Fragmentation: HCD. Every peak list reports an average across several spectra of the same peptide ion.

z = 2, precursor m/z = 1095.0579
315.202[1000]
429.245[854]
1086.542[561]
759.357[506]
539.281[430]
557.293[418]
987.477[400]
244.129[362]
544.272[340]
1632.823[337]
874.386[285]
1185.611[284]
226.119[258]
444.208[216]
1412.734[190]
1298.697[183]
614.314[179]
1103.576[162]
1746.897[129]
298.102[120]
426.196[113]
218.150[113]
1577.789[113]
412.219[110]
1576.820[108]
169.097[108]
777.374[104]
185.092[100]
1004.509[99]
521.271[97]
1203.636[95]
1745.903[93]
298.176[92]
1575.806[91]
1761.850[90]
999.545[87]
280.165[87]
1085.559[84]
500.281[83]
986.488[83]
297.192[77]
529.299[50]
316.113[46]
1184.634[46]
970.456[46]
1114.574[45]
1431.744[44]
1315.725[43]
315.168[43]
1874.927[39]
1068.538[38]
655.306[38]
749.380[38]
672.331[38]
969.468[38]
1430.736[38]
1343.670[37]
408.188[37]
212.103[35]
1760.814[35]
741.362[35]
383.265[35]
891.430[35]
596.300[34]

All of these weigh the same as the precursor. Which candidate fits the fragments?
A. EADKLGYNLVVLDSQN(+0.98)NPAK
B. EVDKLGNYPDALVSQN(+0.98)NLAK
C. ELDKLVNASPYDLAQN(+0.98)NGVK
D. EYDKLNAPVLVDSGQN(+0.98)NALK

EADKLGYNLVVLDSQN(+0.98)NPAK, candidate A. For the b and y ions, the match counts are 27 for A, 2 for B, 0 for C and 0 for D.

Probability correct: 0.98
Peak annotations: int PA = 169.097, int NP = 212.103, y2 = 218.150, int DK = 244.129, y3-H2O = 297.192, b3-H2O = 298.102, y3-NH3 = 298.176, int ADK = 315.168, y3 = 315.202, b3 = 316.113, y4-NH3 = 412.219, b4-H2O = 426.196, y4 = 429.245, b4 = 444.208, a5 = 529.299, b5-H2O = 539.281, y5 = 544.272, b5 = 557.293, b6-H2O = 596.300, b6 = 614.314, y6-NH3 = 655.306, y6 = 672.331, y7-H2O = 741.362, a7 = 749.380, y7 = 759.357, b7 = 777.374, y8 = 874.386, b8 = 891.430, y9-H2O = 969.468, y9-NH3 = 970.456, b18²⁺ = 986.488, y9 = 987.477, b9 = 1004.509, y10-H2O = 1068.538, b10-H2O = 1085.559, y10 = 1086.542, b10 = 1103.576, b11-H2O = 1184.634, y11 = 1185.611, y12 = 1298.697, b12 = 1315.725, y13 = 1412.734, b13 = 1430.736, b13 M+1 = 1431.744, y14 = 1575.806, y14 M+1 = 1576.820, y15 = 1632.823, y16 = 1745.903, y16 M+1 = 1746.897, b17 = 1874.927